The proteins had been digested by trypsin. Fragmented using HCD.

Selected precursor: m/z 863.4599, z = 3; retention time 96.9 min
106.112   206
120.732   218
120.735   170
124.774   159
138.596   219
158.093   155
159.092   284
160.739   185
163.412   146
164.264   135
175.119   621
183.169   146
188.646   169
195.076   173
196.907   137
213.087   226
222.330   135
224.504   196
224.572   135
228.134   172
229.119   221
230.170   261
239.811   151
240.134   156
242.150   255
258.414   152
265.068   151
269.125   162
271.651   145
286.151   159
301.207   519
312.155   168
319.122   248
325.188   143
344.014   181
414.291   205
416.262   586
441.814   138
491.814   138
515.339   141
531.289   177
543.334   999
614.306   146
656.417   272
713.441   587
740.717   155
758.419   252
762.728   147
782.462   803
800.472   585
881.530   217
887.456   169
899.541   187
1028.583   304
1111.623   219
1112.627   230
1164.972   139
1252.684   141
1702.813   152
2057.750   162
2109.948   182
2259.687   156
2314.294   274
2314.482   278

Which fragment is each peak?
175.119 (y1), 416.262 (y3), 531.289 (y4), 758.419 (y6), 887.456 (y7), 301.207 (b1), 414.291 (b2), 543.334 (b3), 656.417 (b4), 713.441 (b5), 800.472 (b6), 899.541 (b7), 1028.583 (b8), 158.093 (y1-NH3), 286.151 (y2-NH3), 782.462 (b6-H2O), 881.530 (b7-H2O), 1111.623 (b9-H2O), 515.339 (a3), 228.134 (internal NL), 229.119 (internal VE), 242.150 (internal IQ), 159.092 (imm W), 230.170 (cleaved tag), 1112.627 (b9-H2O M+1)

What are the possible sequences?
[TMT6plex]-ALELGSVETLIC[Carbamidomethyl]WENLDIQR (99%)